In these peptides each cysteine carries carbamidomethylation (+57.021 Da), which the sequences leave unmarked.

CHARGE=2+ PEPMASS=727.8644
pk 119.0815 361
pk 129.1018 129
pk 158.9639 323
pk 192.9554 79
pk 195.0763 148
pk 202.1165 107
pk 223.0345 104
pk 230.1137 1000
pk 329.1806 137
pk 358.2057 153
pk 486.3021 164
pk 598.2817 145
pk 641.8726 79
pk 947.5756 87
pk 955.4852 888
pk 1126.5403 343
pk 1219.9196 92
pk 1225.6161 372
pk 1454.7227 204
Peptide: TQVGNPEGADKPNK [90%]
Mods: none | Chemical formula: C60H99N19O23 | Calculated mass: 1453.7161 Da | Precursor error: -1.3 ppm | Intensity explained: 74% | Cleavages seen: 5 of 13 | Source protein: Fructose-bisphosphate aldolase (BJF96_g46, A0A2J8D910) | Precursor neutral mass: 1453.714 Da | Order taken from the database: T1-Q2, G4-N5, P6-D10, P12-K14
Ions assigned: 358.2057 = y3 +PNK, 486.3021 = y4 +K, 955.4852 = y9, 1126.5403 = y11 +GN, 1225.6161 = y12 +V, 230.1137 = b2 +TQ, 329.1806 = b3 +V, 129.1018 = y1-H2O, 202.1165 = a2, 1454.7227 = precursor, 598.2817 = int PEGADK

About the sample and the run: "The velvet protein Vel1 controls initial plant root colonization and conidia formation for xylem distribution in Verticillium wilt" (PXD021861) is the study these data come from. Species sampled: Verticillium dahliae JR2. Recorded for this sample: strain: JR2; material: mycelium; medium: potato dextrose medium; time: 72 h growth; extract: GFP-Trap affinity pull-down. Enzyme used for proteolysis: trypsin. These spectra were measured on Q Exactive HF. Processing: isotope clusters collapsed and converted to charge 1; other peaks left as measured.